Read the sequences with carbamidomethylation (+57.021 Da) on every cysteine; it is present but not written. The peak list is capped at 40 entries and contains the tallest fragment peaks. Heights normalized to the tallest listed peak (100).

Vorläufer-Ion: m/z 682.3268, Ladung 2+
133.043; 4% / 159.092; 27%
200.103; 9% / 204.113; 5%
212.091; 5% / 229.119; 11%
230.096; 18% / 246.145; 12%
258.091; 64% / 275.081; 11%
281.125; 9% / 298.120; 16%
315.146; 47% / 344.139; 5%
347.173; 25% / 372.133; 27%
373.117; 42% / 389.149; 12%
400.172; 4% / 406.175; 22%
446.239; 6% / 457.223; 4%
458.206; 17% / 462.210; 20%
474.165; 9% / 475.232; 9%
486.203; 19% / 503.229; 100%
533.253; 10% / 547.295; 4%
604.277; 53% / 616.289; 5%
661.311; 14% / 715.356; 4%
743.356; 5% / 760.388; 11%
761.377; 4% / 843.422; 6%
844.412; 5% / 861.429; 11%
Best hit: WQFAQVTPCNL, 0.99
Mods: only the fixed ones
Molecular formula: C62H90N16O17S
Error: -0.0 ppm
Matched intensity: 86%
Bond coverage: 8 of 10
Protein match: Beta-lactamase-like protein 2 homolog (LOC113501039, A0A7E5WBM1)
Location: 283-293
Precursor neutral mass: 1362.639 Da
Ion assignments: 133.043 is imm. C(cam), 159.092 is imm. W, 200.103 is internal-AQ, 229.119 is y2-NH3, 230.096 is internal-PC-CO, 246.145 is y2, 258.091 is internal-PC, 275.081 is internal-CN, 298.120 is b2-NH3, 315.146 is b2, 347.173 is internal-QFA, 372.133 is internal-PCN, 389.149 is y3-NH3, 406.175 is y3, 446.239 is internal-FAQV, 458.206 is internal-VTPC, 462.210 is b3, 475.232 is internal-QFAQ, 486.203 is y4-NH3, 503.229 is y4, 533.253 is b4, 604.277 is y5, 661.311 is b5, 743.356 is b6-NH3, 760.388 is b6, 843.422 is b7-H2O, 844.412 is b7-NH3, 861.429 is b7

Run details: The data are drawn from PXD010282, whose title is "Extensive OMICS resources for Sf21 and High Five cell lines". The study covers Spodoptera frugiperda and Trichoplusia ni. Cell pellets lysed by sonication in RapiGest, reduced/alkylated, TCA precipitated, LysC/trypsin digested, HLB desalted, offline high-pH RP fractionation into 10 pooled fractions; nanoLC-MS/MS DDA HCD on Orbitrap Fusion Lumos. Conditions of this sample: strain: High Five; material: cells; extract: tryptic peptides, high pH reversed-phase prefractionated; method: MaxQuant Andromeda peak list, HCD FTMS. Proteins were digested with trypsin. Multiply charged fragments may be listed at their singly charged m/z, since the data were charge-deconvoluted.